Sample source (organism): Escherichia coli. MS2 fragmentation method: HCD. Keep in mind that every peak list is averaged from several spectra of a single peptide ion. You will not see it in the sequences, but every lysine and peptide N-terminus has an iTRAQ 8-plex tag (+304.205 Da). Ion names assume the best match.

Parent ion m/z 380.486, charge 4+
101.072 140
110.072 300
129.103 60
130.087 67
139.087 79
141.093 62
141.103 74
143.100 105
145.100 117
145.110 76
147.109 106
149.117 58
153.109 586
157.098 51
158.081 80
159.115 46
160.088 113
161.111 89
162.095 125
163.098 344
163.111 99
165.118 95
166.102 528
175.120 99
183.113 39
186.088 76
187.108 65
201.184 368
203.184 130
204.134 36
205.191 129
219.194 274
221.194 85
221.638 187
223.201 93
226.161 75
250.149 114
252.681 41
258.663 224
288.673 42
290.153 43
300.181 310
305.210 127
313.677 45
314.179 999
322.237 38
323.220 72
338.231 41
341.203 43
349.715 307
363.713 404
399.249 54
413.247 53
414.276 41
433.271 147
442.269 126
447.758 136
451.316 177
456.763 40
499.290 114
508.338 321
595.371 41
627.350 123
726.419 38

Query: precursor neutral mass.
1517.915 Da; that is (m/z − 1.00728) times 4.

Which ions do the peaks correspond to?
451.316	y1 +K
226.161	y1++
508.338	y2 +G
442.269	b1 +H
221.638	b1++
499.290	b2 +G
250.149	b2++
627.350	b3 +Q
314.179	b3++
726.419	b4 +V
363.713	b4++
413.247	b5++ +V
456.763	b6++ +S
447.758	b6-H2O++
414.276	a1
101.072	imm. Q
110.072	imm. H
305.210	whole tag

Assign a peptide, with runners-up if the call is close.
#1 HGQVVSVGK (0.99)